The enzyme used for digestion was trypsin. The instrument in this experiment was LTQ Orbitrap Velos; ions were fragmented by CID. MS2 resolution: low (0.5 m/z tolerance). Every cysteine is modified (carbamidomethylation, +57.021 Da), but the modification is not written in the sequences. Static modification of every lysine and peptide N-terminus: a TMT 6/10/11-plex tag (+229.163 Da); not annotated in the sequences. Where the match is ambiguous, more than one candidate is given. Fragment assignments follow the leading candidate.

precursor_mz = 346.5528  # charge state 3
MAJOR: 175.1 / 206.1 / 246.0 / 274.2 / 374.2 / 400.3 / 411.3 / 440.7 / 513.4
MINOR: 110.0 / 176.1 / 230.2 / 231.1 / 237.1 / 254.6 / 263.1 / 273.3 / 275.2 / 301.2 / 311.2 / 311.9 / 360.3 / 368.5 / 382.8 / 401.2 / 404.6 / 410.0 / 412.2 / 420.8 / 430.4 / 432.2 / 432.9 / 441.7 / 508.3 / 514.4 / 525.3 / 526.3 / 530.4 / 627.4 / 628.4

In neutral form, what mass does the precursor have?
It comes to 1036.637 Da, via (m/z − 1.00728) × 3.

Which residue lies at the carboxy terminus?
R, that is, arginine.

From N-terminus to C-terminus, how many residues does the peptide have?
7 residues long.

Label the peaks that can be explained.
- 110.0: immonium H
- 175.1: y1
- 206.1: y3^2+
- 263.1: y4^2+
- 274.2: y2
- 301.2: a1
- 374.2: b5-18^2+ or b5-17^2+
- 382.8: b5^2+
- 400.3: b2
- 401.2: b2 iso1
- 411.3: y3
- 412.2: y3 iso1
- 432.2: b6^2+
- 508.3: y4-17
- 513.4: b3
- 514.4: b3 iso1
- 525.3: y4
- 526.3: y4 iso1
- 627.4: b4
- 628.4: b4 iso1

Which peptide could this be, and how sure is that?
VALNHVR
Estimated probability: 98%

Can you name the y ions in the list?
y1, y2, y3 and y4.

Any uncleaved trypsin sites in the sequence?
No site was missed.

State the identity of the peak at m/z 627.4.
m/z 627.4 is due to b4, that is, the first 4 residues (VALN), charge 1+.